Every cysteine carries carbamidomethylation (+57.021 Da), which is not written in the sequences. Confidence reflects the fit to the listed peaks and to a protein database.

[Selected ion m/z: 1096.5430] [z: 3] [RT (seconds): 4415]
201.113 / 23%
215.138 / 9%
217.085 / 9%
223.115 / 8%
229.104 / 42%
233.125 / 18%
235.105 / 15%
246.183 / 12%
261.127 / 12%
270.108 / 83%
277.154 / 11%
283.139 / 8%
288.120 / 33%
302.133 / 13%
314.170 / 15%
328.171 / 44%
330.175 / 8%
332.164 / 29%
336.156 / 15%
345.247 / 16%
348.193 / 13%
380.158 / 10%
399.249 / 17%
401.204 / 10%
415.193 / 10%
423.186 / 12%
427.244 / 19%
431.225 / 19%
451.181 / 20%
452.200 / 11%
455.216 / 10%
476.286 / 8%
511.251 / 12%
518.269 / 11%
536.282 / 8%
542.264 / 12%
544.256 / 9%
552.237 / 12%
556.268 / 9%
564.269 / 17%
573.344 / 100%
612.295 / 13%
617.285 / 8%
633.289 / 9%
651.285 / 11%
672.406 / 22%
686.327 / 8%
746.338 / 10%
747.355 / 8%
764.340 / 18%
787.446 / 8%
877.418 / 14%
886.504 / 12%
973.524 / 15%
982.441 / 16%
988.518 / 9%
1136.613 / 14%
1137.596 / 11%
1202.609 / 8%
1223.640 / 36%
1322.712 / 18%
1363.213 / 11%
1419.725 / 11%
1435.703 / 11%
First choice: DTAYLAELETLDNGKPYAVSYSVDVPMVVK (fairly high, 90%)
Modifications: none; Calculated monoisotopic mass: 3286.6319 Da; Precursor error: -7.5 ppm; Order not fixed by the main ion series: D1-T2, A6-E7, E9-A18, V29-K30
Ion assignments: 246.183 -> y(2) +VK, 345.247 -> y(3) +V, 476.286 -> y(4) +M, 573.344 -> y(5) +P, 672.406 -> y(6) +V, 787.446 -> y(7) +D, 886.504 -> y(8) +V, 973.524 -> y(9) +S, 1136.613 -> y(10) +Y, 1223.640 -> y(11) +S, 1322.712 -> y(12) +V, 217.085 -> b(2) +DT, 288.120 -> b(3) +A, 451.181 -> b(4) +Y, 564.269 -> b(5) +L, 764.340 -> b(7) +AE, 877.418 -> b(8) +L, 270.108 -> b(3)-18, 617.285 -> b(6)-18, 746.338 -> b(7)-18, 1202.609 -> b(11)-18, 423.186 -> a(4), 215.138 -> int(TL), 277.154 -> int(YL), 302.133 -> int(SVD), 314.170 -> int(LAE), 328.171 -> int(VPM), 332.164 -> int(PYA), 336.156 -> int(TAY), 348.193 -> int(AYL), 401.204 -> int(SVDV), 415.193 -> int(DNGK)

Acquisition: Material from Oncorhynchus mykiss was analysed. Recorded for this sample: material: posterior intestinal mucosa; treatment: Yersinia ruckeri biotype 2 (A7959-11) bath exposure; time: 3 days post exposure; extract: FASP tryptic digest. Proteins were digested with trypsin. The spectra were recorded on TripleTOF 5600.